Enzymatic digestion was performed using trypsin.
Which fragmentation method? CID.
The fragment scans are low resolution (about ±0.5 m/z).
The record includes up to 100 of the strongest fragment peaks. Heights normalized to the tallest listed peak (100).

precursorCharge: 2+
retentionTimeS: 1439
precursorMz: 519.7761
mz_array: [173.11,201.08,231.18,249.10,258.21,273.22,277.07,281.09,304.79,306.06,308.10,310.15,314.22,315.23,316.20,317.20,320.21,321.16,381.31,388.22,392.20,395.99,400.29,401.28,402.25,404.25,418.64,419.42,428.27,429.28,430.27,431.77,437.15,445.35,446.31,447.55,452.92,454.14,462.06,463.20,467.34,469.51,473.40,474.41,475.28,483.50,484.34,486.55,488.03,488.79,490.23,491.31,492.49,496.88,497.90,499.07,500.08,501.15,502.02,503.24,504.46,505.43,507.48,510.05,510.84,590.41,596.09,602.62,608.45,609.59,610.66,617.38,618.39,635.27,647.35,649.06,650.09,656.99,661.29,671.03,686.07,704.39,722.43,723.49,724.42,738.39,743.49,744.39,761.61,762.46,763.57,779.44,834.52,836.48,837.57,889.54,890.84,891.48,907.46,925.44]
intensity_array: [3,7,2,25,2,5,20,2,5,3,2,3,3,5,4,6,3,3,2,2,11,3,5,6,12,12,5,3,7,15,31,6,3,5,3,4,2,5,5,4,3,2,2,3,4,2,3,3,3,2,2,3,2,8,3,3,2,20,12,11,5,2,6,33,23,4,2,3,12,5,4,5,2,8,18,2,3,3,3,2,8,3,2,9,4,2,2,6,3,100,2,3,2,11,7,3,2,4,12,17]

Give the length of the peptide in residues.
It contains 10 residues.

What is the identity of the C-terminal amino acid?
L/I, that is, leucine or isoleucine.

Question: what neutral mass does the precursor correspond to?
1037.538 Da, from (m/z − 1.00728) × 2.

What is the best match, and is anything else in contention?
- IYDGSVSGKL, confident, 99%

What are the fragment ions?
762.46,y8
249.10,a2
277.07,b2
647.35,y7
925.44,y9
404.25,y4
907.46,b9
392.20,b3
635.27,b6
744.39,y8-H2O
317.20,y3
590.41,y6
704.39,b7-H2O
763.57,y8+i

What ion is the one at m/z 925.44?
The ion observed at m/z 925.44 is y9. It represents the last 9 residues (YDGSVSGKL), charge 1+.

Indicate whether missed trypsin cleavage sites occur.
Uncut after K9; total 1.